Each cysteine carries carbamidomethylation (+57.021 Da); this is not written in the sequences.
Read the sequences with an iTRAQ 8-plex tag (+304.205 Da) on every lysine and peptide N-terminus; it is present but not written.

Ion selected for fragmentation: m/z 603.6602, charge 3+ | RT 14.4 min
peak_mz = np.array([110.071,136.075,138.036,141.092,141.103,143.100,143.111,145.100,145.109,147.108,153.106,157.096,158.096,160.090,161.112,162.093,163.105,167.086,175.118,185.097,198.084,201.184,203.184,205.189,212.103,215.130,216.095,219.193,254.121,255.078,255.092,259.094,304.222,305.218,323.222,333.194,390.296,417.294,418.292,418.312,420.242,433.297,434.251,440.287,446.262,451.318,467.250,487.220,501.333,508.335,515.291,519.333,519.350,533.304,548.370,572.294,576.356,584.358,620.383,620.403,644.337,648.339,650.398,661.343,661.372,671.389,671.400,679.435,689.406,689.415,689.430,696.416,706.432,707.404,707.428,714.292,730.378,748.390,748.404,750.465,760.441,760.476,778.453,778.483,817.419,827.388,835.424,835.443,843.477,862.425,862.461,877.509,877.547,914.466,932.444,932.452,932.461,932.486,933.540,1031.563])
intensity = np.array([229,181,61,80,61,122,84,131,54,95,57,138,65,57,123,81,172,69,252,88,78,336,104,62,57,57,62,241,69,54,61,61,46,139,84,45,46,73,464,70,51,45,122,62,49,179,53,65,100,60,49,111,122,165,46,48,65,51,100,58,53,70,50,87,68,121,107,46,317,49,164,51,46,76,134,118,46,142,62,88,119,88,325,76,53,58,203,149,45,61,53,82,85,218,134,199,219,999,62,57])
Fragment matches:
  175.118 y1 +R
  333.194 y3 +AS
  533.304 y5 +SL
  661.372 y6 +Q
  748.390 y7 +S
  835.424 y8 +S
  932.486 y9 +P
  1031.563 y10 +V
  418.292 b1 +L
  519.350 b2 +T
  620.383 b3 +T
  707.428 b4 +S
  778.453 b5 +A
  215.130 y4-NH3(2+)
  515.291 y5-H2O
  644.337 y6-NH3
  730.378 y7-H2O
  817.419 y8-H2O
  914.466 y9-H2O
  501.333 b2-H2O
  689.415 b4-H2O
  760.441 b5-H2O
  390.296 a1
  750.465 a5
Putative peptide: LTTSAVPSSQSLASR
Probability correct: 99%
Competing matches: none
Modified residues: only the fixed ones
Formula: C69[13C]7H133N22[15N]O27
Theoretical neutral mass: 1807.9946 Da
Neutral mass: 1807.959 Da

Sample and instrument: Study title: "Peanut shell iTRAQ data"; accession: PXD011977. The biological source of the sample is Arachis hypogaea. Experimental condition: run type: fraction series; material: shell; extract: high-pH reversed-phase peptide fraction; itraq channels: mixed treatment conditions. Peptides were generated by digestion with trypsin. MS used: TripleTOF 5600.